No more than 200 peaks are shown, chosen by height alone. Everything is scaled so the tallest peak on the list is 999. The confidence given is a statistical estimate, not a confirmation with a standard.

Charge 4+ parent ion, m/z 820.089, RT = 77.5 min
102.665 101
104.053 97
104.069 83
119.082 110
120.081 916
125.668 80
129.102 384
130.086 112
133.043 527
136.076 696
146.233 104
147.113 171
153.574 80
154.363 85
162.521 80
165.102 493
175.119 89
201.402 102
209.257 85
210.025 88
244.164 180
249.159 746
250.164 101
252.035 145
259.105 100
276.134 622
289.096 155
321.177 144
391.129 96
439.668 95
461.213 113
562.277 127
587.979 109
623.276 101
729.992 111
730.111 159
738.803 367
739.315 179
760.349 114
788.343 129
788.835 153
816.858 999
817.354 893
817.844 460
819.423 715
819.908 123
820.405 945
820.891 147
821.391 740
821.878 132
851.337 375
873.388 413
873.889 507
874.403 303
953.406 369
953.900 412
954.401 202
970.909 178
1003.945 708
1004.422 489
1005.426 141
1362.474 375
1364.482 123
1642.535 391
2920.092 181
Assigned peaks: y13^2 816.86; imm(F) 120.08; y13^2 iso1 817.35; y16^2 1003.95; b2 276.13; imm(C(cam)) 133.04; y14^2 iso1 873.89; y14^2 873.39; y15^2 iso1 953.90; b7 851.34; y15^2 953.41; y11^2 738.80; y15^2 iso2 954.40; y12^2 788.34; y4 562.28; b4 461.21; y9^2 623.28; b2-NH3 259.11; imm(M) 104.05; internal-TC[Carbamidomethyl]E 391.13; y1 175.12
ID: FQGQTC[Carbamidomethyl]EMC[Carbamidomethyl]QTC[Carbamidomethyl]LGVC[Carbamidomethyl]AEHKEC[Carbamidomethyl]VQC[Carbamidomethyl]R at M+1
Reliability: 0.90
Modifications: carbamidomethylation on C6, carbamidomethylation on C9, carbamidomethylation on C12, carbamidomethylation on C16, carbamidomethylation on C22 and carbamidomethylation on C25; Calculated mass: 3275.3167 Da; Explained intensity: 43%

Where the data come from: Organism of origin: Homo sapiens. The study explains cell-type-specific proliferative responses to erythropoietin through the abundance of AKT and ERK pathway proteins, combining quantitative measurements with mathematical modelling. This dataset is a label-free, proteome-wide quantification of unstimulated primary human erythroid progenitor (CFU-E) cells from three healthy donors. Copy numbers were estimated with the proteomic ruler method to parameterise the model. Peptides were produced with trypsin as the protease. For these spectra the fragmentation method was HCD.